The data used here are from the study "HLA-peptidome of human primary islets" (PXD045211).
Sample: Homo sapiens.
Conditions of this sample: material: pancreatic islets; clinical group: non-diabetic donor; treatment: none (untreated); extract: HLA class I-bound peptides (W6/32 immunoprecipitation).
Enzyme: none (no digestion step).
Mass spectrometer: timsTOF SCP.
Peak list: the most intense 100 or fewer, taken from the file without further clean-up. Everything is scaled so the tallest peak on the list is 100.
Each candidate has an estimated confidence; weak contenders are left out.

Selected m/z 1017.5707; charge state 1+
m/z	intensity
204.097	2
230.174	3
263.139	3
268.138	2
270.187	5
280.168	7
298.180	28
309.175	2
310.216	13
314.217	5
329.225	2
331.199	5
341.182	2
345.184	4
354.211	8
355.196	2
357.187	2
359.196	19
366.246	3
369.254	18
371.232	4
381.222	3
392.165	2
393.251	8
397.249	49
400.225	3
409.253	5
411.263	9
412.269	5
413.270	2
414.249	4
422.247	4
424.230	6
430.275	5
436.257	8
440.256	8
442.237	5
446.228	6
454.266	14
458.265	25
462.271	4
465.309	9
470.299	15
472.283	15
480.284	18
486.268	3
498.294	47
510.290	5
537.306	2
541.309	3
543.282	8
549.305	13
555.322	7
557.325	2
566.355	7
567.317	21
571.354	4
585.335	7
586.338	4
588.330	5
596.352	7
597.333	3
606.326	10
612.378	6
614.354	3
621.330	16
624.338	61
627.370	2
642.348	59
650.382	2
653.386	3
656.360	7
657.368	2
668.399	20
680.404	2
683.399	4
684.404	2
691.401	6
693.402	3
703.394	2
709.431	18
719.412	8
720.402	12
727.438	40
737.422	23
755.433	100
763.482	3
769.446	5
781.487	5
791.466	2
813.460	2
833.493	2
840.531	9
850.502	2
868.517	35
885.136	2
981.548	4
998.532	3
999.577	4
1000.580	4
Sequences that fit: {"SPIVTSGLIM": "very strong"}
Modifications: none
Formula: C45H80N10O14S
Monoisotopic mass: 1016.5576 Da
Bond coverage: 8 of 9
Measured neutral mass: 1016.563 Da
Explained peaks: y_2 = 263.139, a_3 = 270.187, b_3 = 298.180, PIV internal = 310.216, VTSG internal = 345.184, TSGL internal = 359.196, a_4 = 369.254, SGLI internal = 371.232, b_4 = 397.249, PIVT internal = 411.263, PIVT internal 13C = 412.269, PIVT internal 13C2 = 413.270, a_5 = 470.299, b_5-H2O = 480.284, b_5 = 498.294, PIVTSG internal = 555.322, a_6 = 557.325, b_6-H2O = 567.317, b_6 = 585.335, b_6 13C = 586.338, a_7 = 614.354, y_6 = 621.330, b_7-H2O = 624.338, b_7 = 642.348, y_7 = 720.402, a_8 = 727.438, b_8-H2O = 737.422, b_8 = 755.433, y_8 = 833.493, a_9 = 840.531, b_9-H2O = 850.502, b_9 = 868.517, precursor-H2O = 999.577, precursor-H2O 13C = 1000.580